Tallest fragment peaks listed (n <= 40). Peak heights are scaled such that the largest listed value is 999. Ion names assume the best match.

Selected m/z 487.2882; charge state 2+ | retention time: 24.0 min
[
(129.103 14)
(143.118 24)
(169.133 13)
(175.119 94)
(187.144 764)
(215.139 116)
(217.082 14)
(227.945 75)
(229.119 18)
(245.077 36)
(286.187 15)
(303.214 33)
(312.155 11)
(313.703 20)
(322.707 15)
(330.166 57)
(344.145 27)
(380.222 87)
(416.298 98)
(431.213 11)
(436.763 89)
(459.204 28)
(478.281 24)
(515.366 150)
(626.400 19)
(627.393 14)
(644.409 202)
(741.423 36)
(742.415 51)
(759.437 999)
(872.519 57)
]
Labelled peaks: y1 +R 175.119, y2 +K 303.214, y3 +I 416.298, y4 +V 515.366, y5 +E 644.409, y5(2+) 322.707, y6 +D 759.437, y6(2+) 380.222, y7 +L 872.519, y7(2+) 436.763, b2 +TL 215.139, b3 +D 330.166, b4 +E 459.204, y2-17 286.187, y5-18 626.400, y5-18(2+) 313.703, y6-18 741.423, y6-17 742.415, b3-18 312.155, a2 187.144, a4 431.213, precursor-18(2+) 478.281, internal DE-28 217.082, internal LD 229.119, internal DE 245.077, internal DEV 344.145
Top candidate: TLDEVIKR, probability 99%
Calculated mass: 972.5604 Da; Precursor mass error: +1.5 ppm; Precursor neutral mass: 972.562 Da; Order not shown by the fragments: none

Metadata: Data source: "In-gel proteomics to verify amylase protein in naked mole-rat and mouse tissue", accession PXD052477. Species listed for the study: Mus musculus and Heterocephalus glaber. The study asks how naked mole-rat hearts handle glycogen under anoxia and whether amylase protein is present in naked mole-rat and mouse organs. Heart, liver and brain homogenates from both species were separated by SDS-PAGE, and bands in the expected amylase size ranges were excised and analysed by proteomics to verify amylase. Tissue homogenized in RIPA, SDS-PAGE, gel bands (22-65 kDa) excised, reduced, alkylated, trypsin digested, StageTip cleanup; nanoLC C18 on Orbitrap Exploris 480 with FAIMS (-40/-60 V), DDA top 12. Sample details: extract: in-gel tryptic digest. Proteins were subjected to digestion with trypsin. The mass spectrometer used was Orbitrap Exploris 480, with HCD as the fragmentation method.